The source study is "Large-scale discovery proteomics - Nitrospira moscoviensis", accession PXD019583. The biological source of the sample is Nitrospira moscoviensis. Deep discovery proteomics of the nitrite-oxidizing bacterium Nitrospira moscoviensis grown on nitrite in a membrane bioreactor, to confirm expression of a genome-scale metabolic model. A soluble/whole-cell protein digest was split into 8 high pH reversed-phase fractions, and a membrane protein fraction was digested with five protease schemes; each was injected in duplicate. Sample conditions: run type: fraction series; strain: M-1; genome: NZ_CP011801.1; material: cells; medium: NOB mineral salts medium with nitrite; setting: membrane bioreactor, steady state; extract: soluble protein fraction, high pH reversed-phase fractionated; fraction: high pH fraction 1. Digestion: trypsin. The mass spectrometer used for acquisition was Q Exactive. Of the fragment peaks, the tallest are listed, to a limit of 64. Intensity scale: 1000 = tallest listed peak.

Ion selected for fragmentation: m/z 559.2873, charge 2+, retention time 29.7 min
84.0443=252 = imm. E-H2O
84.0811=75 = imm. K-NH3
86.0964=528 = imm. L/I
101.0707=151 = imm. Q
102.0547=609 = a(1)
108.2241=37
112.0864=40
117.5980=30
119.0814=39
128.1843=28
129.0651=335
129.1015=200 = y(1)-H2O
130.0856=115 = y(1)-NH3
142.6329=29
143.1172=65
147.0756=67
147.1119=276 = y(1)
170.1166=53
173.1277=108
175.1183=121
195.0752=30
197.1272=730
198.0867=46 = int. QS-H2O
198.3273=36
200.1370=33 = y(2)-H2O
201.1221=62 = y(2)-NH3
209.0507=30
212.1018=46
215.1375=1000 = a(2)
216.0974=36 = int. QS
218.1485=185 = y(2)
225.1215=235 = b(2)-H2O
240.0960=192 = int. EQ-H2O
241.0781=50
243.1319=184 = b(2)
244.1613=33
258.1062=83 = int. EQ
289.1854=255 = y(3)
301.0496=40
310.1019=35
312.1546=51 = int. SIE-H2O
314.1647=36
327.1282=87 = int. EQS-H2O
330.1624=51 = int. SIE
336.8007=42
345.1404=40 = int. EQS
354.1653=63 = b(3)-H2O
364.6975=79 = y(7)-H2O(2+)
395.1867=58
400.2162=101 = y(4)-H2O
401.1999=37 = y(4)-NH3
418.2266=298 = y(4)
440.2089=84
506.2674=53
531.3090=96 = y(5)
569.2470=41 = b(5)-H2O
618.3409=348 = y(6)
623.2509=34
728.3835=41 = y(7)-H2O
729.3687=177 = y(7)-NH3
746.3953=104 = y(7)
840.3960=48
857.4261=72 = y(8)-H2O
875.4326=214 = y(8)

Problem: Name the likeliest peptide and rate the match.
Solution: EIEQSIEAAK
How sure: 99%
Competing matches: none

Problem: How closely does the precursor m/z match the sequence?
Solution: m/z (calc) = 559.2904; error = -5.6 ppm.

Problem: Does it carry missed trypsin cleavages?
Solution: No, none.

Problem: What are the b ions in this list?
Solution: b2.